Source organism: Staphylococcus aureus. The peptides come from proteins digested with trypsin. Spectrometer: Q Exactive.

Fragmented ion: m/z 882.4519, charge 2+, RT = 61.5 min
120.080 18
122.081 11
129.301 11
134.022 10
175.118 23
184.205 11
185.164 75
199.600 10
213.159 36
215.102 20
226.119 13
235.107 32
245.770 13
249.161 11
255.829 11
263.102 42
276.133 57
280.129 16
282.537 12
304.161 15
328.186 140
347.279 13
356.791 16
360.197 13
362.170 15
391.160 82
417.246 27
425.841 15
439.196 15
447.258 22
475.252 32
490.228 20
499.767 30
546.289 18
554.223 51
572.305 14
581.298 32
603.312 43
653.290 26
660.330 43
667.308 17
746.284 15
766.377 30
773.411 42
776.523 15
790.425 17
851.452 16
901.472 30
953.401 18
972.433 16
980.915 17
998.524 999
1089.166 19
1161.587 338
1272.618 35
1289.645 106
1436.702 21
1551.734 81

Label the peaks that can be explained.
120.080 [immonium F], 175.118 [y1], 185.164 [a2], 213.159 [b2], 215.102 [int(VD)], 226.119 [int(PQ)], 235.107 [int(DF-CO)], 263.102 [int(DF)], 276.133 [int(FQ)], 304.161 [y2], 328.186 [b3], 362.170 [int(VDF)], 391.160 [int(DFQ)], 417.246 [y3], 439.196 [int(FQY)], 447.258 [a4], 475.252 [b4], 490.228 [int(VDFQ)], 499.767 [y8++], 546.289 [y4], 554.223 [int(DFQY)], 581.298 [y9++], 603.312 [b5], 660.330 [y5], 766.377 [b6], 773.411 [y6], 901.472 [y7], 998.524 [y8], 1161.587 [y9], 1272.618 [y10-NH3], 1289.645 [y10], 1436.702 [y11], 1551.734 [y12]

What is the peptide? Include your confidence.
#1 IVDFQYPQLNEIER: 0.99

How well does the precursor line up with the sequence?
theoretical_mz=882.4518; error=+0.1 ppm.

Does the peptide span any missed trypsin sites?
Zero.

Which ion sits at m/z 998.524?
m/z 998.524 is due to y8, that is, the last 8 residues (PQLNEIER), charge 1+.

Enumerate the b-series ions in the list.
b2, b3, b4, b5 and b6.